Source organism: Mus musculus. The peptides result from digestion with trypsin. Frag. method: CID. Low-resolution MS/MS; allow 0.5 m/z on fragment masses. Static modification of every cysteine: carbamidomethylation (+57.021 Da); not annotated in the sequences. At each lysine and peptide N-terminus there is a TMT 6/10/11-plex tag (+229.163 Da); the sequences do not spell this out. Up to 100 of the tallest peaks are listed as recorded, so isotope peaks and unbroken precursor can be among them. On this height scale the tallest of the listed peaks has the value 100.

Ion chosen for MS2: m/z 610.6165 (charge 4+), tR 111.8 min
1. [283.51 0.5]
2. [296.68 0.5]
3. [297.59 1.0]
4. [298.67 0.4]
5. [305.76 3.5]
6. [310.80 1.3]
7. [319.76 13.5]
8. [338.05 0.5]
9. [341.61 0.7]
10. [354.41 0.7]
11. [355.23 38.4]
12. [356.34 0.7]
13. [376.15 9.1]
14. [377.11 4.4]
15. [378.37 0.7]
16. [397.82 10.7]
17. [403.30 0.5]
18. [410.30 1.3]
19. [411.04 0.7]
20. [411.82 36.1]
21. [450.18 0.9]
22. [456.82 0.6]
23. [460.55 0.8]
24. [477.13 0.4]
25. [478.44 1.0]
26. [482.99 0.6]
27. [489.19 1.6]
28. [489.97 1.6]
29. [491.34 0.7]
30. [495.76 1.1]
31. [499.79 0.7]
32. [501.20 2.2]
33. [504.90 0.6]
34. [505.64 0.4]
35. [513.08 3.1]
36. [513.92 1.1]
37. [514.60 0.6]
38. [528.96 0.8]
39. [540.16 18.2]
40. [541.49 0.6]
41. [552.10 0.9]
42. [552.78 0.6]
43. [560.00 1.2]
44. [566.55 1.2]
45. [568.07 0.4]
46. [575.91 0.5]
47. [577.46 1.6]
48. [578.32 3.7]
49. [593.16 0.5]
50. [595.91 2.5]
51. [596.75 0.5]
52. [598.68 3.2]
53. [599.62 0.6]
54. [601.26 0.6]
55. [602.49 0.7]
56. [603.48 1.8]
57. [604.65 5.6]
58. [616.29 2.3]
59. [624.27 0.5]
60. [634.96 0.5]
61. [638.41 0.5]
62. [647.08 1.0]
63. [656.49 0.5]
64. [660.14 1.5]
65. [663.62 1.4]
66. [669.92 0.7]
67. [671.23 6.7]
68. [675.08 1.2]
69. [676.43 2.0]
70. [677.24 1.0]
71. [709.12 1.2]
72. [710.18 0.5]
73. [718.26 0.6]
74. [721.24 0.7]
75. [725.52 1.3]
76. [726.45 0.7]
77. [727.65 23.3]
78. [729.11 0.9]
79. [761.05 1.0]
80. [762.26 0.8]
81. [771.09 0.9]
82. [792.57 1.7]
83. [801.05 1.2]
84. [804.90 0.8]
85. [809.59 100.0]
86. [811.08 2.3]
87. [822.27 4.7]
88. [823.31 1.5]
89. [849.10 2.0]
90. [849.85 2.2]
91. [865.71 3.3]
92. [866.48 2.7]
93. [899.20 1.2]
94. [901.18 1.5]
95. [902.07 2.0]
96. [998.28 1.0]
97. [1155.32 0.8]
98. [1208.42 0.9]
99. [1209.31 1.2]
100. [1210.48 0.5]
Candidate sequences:
1) AVTHAIPALQPIVHDLFVLR (0.99)
Modifications: only the fixed ones
Formula: C112[13C]4H188N29[15N]O27
Error: +0.2 ppm
Matched intensity: 62%
Cleavages seen: 6 of 19
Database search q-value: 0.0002
Source protein: Huntingtin (Htt, P42859)
Species: Mus musculus
Ions assigned: 319.76 (b4++), 355.23 (b5++), 397.82 (y10-H2O+++), 411.82 (b6++), 501.20 (b3), 540.16 (y14+++), 598.68 (b15+++), 616.29 (b10++), 809.59 (y14++), 822.27 (b6), 823.31 (b6 isotope)